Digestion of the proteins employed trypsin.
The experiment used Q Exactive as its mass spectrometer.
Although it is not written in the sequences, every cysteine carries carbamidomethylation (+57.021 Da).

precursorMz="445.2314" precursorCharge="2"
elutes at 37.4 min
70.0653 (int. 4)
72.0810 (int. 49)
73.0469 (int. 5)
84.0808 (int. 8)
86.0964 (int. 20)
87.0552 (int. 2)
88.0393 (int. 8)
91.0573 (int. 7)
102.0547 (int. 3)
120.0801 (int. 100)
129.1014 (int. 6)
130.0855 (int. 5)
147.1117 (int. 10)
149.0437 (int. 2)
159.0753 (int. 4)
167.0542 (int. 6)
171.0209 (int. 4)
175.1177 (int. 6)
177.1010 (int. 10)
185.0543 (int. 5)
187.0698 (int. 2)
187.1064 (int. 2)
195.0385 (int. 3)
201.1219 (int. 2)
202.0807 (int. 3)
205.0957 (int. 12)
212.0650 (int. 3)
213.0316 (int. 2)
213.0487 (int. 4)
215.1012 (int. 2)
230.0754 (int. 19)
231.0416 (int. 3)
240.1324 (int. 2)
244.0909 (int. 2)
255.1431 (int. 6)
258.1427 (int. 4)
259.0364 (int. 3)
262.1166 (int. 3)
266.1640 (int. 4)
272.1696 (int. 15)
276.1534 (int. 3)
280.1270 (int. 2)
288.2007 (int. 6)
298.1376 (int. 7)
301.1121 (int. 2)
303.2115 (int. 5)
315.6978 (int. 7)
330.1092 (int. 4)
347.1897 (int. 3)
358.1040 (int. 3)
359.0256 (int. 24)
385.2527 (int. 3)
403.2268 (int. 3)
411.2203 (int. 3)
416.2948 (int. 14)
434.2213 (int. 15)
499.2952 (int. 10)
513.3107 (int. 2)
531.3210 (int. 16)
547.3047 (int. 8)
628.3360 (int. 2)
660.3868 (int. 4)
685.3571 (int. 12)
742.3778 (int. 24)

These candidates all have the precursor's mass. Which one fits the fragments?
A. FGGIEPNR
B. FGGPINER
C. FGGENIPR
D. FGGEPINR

C, sequence FGGENIPR.

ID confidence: very strong
Peak identities: 175.1177 y1+; 272.1696 y2+; 385.2527 y3+; 499.2952 y4+; 628.3360 y5+; 685.3571 y6+; 742.3778 y7+; 205.0957 b2+; 262.1166 b3+; 255.1431 y2-NH3+; 177.1010 a2+; 159.0753 int(GE-CO); 187.0698 int(GE); 244.0909 int(EN); 301.1121 int(GEN); 70.0653 imm. P; 86.0964 imm. L/I; 87.0552 imm. N; 102.0547 imm. E; 120.0801 imm. F